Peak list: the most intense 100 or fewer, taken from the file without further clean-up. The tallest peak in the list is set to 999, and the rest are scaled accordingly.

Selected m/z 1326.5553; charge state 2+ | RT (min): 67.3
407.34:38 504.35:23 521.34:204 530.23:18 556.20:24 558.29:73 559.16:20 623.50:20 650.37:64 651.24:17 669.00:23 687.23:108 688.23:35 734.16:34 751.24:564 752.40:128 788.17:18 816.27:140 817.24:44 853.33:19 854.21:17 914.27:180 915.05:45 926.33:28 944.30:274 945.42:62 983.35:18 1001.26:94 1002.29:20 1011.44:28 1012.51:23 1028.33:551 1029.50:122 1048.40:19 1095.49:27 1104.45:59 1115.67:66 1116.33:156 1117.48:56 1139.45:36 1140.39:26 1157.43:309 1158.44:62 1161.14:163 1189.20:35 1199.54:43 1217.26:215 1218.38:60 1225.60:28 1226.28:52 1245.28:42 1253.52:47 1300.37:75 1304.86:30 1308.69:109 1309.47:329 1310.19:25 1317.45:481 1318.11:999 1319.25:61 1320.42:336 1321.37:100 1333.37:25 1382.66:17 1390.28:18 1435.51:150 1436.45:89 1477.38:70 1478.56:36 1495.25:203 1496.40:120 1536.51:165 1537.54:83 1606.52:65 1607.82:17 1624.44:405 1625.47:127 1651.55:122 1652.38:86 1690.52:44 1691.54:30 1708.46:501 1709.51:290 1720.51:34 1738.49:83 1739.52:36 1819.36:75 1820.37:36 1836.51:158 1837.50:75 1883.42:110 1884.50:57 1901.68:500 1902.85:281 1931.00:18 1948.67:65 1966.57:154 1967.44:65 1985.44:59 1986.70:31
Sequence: AMELLEEQGDTDYENYTENMEK
Conf.: 99%
Other possibilities: n/a
Modifications: none
Elemental formula: C110H166N26O46S2
Theoretical neutral mass: 2651.0891 Da
Error: +2.6 ppm
Explained intensity: 66%
Source protein: DUF3160 domain-containing protein (SAMN02745229_03167, A0A1M6BJ46)
Taxon: Butyrivibrio fibrisolvens
Fragment assignments:
  530.23 a5+
  558.29 b5+
  559.16 b5+ 13C
  687.23 b6+
  688.23 b6+ 13C
  734.16 y6-NH3+
  751.24 y6+
  752.40 y6+ 13C
  816.27 b7+
  817.24 b7+ 13C
  914.27 y7+
  926.33 b8-H2O+
  944.30 b8+
  945.42 b8+ 13C
  983.35 b9-H2O+
  1001.26 b9+
  1002.29 b9+ 13C
  1028.33 y8+
  1029.50 y8+ 13C
  1104.45 y18++
  1116.33 b10+
  1117.48 b10+ 13C
  1157.43 y9+
  1158.44 y9+ 13C
  1161.14 y19++
  1199.54 b11-H2O+
  1225.60 y20++
  1317.45 precursor-H2O++
  1320.42 y10+
  1321.37 y10+ 13C
  1435.51 y11+
  1436.45 y11+ 13C
  1536.51 y12+
  1537.54 y12+ 13C
  1606.52 b14-H2O+
  1624.44 b14+
  1625.47 b14+ 13C
  1651.55 y13+
  1652.38 y13+ 13C
  1690.52 y14-H2O+
  1708.46 y14+
  1709.51 y14+ 13C
  1720.51 b15-H2O+
  1738.49 b15+
  1739.52 b15+ 13C
  1836.51 y15+
  1837.50 y15+ 13C
  1901.68 b16+
  1902.85 b16+ 13C
  1948.67 y16-NH3+

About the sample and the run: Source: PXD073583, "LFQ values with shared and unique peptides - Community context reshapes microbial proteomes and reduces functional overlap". Synthetic consortia of gut-derived bacteria were grown as single cultures, pairwise cultures and four-member communities in YCFA medium with wheat straw fiber or fructose as the carbon source. Proteomes of cell pellets and supernatants were profiled to test how community partners, versus carbon source, shape each species' protein abundance and functional overlap. Recorded for this sample: medium: YCFA medium. Digestion was done with trypsin. Fragment ions were generated by CID. Fragment m/z values are accurate only to about 0.5.